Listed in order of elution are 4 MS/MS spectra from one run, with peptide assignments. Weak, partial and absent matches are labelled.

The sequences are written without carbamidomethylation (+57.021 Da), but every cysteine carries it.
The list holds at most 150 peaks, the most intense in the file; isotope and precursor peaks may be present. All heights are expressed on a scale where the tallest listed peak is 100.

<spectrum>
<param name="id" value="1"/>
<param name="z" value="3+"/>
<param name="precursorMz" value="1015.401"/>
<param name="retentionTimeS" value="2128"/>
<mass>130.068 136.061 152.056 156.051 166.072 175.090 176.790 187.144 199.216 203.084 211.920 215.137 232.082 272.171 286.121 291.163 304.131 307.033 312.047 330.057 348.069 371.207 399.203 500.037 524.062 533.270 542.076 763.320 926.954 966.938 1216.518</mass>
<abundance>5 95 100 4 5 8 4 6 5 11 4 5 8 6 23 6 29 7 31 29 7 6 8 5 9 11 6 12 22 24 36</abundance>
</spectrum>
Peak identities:
291.163 y3+
533.270 y5+
763.320 y7+
203.084 b2+
304.131 b3+
286.121 b3-H2O+
399.203 b4-H2O+
175.090 a2+
Leading candidate: MATLTSGGEKPNKDLES(ph)CS(ph)DDDNQGSK
Certainty: 0.20
Lower-ranked matches: MATLTS(ph)GGEKPNKDLES(ph)CSDDDNQGSK 0.15; MATLTS(ph)GGEKPNKDLESCS(ph)DDDNQGSK 0.10; MATLT(ph)SGGEKPNKDLES(ph)CSDDDNQGSK 0.05

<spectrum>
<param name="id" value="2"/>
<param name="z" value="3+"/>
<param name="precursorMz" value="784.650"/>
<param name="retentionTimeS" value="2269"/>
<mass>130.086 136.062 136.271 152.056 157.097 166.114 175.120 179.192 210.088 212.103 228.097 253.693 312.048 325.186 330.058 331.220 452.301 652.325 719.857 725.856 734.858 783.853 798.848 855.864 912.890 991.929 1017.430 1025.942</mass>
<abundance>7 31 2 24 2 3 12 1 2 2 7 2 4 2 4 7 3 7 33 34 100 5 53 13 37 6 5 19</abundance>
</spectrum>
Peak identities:
175.120 y1+
331.220 y2+
166.114 y2++
798.848 y12++
855.864 y13++
912.890 y14++
991.929 y16++
325.186 int PNL
Leading candidate: TTS(ph)SANNPNLMYQDECDRR
Certainty: 0.45
Lower-ranked matches: T(ph)TSSANNPNLMYQDECDRR 0.25; TT(ph)SSANNPNLMYQDECDRR 0.20

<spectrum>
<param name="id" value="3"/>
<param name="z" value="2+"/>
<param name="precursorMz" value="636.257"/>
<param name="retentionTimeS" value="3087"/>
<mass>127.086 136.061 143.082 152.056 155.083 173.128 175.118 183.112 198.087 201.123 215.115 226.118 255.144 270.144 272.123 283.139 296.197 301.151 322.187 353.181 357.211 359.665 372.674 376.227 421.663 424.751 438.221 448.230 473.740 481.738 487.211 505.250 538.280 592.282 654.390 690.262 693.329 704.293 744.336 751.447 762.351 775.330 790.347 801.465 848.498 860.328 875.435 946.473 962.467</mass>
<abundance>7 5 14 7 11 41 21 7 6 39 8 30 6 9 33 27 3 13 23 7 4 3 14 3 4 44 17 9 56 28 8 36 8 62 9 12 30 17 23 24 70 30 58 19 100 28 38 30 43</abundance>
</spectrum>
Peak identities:
175.118 y1+
322.187 y2+
690.262 y6+
201.123 b2+
448.230 y4-H3PO4+
505.250 y5-H3PO4+
592.282 y6-H3PO4+
693.329 y7-H3PO4+
860.328 y8-H3PO4+
487.211 y9-H3PO4++
183.112 b2-H2O+
296.197 b3-H2O+
173.128 a2+
Leading candidate: ISIS(ph)TSGGS(ph)FR
Certainty: 0.98

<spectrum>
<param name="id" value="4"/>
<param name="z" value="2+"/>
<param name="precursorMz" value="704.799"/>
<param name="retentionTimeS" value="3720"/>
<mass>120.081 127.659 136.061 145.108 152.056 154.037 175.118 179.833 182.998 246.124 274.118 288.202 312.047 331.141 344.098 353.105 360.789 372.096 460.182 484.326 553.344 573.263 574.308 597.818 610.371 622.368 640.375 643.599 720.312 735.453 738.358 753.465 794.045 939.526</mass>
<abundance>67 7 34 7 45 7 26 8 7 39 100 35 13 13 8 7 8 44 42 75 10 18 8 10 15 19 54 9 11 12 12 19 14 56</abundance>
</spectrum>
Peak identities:
175.118 y1+
288.202 y2+
484.326 y4+
738.358 y6+
372.096 b3+
553.344 y5-H3PO4+
640.375 y6-H3PO4+
753.465 y7-H3PO4+
939.526 y9-H3PO4+
274.118 b3-H3PO4+
331.141 b4-H3PO4+
460.182 b5-H3PO4+
573.263 b6-H3PO4+
344.098 a3+
120.081 Imm-F
Leading candidate: S(ph)GFGEISS(ph)PVIR
Certainty: 0.95

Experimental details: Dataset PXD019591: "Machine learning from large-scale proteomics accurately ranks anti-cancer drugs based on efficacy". Sample origin: Homo sapiens. The sample: material: cancer cell line. Proteolysis was carried out with trypsin. The mass spectrometer used for acquisition was Q Exactive Plus.